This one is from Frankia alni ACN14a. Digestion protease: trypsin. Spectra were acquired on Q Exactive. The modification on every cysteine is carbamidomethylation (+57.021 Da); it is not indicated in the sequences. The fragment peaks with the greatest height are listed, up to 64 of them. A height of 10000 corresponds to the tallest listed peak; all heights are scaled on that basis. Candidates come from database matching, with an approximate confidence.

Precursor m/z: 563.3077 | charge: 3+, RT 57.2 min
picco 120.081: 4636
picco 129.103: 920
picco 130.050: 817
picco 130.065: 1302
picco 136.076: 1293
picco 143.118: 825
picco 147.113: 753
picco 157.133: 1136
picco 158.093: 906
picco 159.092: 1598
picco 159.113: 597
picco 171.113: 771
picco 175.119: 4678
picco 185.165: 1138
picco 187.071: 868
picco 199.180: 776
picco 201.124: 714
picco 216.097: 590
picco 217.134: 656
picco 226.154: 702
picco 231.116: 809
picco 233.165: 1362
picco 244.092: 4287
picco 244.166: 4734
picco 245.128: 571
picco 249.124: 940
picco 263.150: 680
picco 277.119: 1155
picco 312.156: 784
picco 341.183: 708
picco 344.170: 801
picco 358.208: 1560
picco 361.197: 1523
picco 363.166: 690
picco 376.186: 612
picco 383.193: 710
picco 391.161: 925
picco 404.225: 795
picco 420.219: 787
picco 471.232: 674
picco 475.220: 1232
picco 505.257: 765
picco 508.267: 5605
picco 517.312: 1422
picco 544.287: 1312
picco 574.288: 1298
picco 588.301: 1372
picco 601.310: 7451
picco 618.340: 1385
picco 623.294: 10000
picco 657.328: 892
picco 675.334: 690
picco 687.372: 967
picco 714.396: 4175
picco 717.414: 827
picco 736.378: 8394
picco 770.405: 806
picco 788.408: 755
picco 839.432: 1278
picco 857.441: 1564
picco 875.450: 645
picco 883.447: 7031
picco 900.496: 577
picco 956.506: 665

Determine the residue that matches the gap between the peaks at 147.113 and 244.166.
Gap of 97.053 observed, consistent with residue mass 97.053 for proline (P).

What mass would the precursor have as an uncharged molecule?
1686.901 Da, found by subtracting 1.00728 from the m/z and multiplying the difference by 3.

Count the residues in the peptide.
Length: 15 residues.

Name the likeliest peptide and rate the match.
IPFTEVTSVIGWNPK
Conf.: 99%
Next best: none in contention

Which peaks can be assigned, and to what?
120.081 (Imm-F) | 129.103 (y1-H2O) | 147.113 (y1) | 159.092 (Imm-W) | 226.154 (y2-H2O) | 244.166 (y2) | 341.183 (y3-NH3) | 358.208 (b3) | 471.232 (IGWN internal) | 475.220 (PFTE internal) | 544.287 (y4) | 574.288 (PFTEV internal) | 588.301 (b5) | 601.310 (y5) | 675.334 (PFTEVT internal) | 687.372 (b6) | 714.396 (y6) | 770.405 (b7-H2O) | 857.441 (b8-H2O) | 875.450 (b8) | 900.496 (y8) | 956.506 (b9-H2O)

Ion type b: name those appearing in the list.
b3, b5, b6 and b8.